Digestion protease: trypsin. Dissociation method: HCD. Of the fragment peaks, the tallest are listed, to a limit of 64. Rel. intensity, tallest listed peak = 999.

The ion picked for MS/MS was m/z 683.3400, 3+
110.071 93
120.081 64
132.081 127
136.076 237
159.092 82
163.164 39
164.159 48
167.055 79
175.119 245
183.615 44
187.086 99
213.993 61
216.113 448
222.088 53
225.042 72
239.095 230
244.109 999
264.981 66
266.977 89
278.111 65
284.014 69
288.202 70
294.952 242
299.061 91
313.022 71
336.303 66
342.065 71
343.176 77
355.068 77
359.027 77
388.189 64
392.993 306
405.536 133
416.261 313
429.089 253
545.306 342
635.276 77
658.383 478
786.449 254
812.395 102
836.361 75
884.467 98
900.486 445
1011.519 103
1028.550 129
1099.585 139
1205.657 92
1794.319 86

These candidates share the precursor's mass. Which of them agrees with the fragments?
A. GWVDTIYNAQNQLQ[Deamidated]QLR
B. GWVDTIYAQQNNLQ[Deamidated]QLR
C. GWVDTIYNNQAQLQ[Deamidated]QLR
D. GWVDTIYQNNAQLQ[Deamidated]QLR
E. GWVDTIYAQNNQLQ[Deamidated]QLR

A

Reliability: 0.90
Explained peaks:
244.109,b2
658.383,y5
216.113,a2
900.486,y7
545.306,y4
416.261,y3
786.449,y6
175.119,y1
136.076,imm. Y
1099.585,y9
1028.550,y8
1011.519,y8-17
159.092,imm. W
343.176,b3
288.202,y2
278.111,internal YN